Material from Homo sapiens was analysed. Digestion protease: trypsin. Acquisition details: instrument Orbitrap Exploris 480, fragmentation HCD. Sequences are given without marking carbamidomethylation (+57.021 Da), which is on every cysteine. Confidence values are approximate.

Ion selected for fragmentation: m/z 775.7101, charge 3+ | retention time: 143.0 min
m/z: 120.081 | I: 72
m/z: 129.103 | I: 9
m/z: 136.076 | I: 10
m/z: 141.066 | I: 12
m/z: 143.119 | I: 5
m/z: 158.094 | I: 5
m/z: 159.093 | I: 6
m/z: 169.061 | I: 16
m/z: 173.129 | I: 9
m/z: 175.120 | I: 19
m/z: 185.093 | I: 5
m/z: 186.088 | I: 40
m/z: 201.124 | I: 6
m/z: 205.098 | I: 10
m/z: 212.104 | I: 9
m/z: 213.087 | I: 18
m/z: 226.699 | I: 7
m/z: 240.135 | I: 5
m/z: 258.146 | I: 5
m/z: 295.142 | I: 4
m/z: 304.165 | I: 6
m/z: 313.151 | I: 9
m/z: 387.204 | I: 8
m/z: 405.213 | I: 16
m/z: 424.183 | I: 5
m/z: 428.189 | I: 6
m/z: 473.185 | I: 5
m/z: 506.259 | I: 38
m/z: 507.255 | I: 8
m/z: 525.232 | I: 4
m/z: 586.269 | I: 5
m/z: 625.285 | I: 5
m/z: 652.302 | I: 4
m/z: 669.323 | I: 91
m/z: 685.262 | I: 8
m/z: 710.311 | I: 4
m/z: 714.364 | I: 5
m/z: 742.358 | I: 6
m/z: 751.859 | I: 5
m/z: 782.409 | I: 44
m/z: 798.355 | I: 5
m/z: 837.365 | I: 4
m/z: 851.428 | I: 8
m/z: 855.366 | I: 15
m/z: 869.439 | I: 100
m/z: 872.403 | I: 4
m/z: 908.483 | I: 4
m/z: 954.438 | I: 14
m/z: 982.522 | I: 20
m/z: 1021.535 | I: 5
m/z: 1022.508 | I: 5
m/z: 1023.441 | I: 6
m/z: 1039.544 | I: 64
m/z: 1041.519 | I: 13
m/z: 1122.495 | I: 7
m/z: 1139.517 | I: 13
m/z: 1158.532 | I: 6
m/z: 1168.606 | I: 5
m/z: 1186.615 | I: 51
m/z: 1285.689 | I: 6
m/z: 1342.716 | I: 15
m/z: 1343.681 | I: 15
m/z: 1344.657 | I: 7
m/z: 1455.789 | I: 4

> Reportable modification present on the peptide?
No, none to report.

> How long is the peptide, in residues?
21 residues.

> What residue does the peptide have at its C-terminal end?
R, arginine.

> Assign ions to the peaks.
175.120 is y1+ +R, 304.165 is y2+ +E, 405.213 is y3+ +T, 506.259 is y4+ +T, 669.323 is y5+ +Y, 782.409 is y6+ +L, 869.439 is y7+ +S, 982.522 is y8+ +L, 1039.544 is y9+ +G, 1186.615 is y10+ +F, 1285.689 is y11+ +V, 1342.716 is y12+ +G, 1455.789 is y13+ +L, 186.088 is b2+ +AN, 710.311 is b7+, 1139.517 is b11+, 387.204 is y3-H2O+, 652.302 is y5-NH3+, 851.428 is y7-H2O+, 1021.535 is y9-H2O+, 1022.508 is y9-NH3+, 1168.606 is y10-H2O+, 169.061 is b2-NH3+, 1122.495 is b11-NH3+, 158.094 is a2+, 173.129 is int(LS-CO), 185.093 is int(PD-CO), 201.124 is int(LS), 205.098 is int(FG), 212.104 is int(NP), 213.087 is int(PD), 240.135 is int(GLS-H2O), 258.146 is int(GLS), 295.142 is int(PNT-H2O), 313.151 is int(PNT), 424.183 is int(NPDP), 473.185 is int(PNTC), 525.232 is int(PDPNT), 586.269 is int(PNTCL), 685.262 is int(PDPNTC), 120.081 is F immonium, 136.076 is Y immonium

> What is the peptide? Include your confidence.
ANPDPNTCLGVFGLSLYTTER (confident, 99%)

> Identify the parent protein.
Transformer-2 protein homolog alpha (TRA2A, Q13595), residues 113 to 133.

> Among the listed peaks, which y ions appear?
y1, y2, y3, y4, y5, y6, y7, y8, y9, y10, y11, y12 and y13.

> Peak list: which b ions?
b2, b7 and b11.

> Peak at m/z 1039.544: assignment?
m/z 1039.544 is labelled y9+, which refers to the last 9 residues (GLSLYTTER), charge 1+.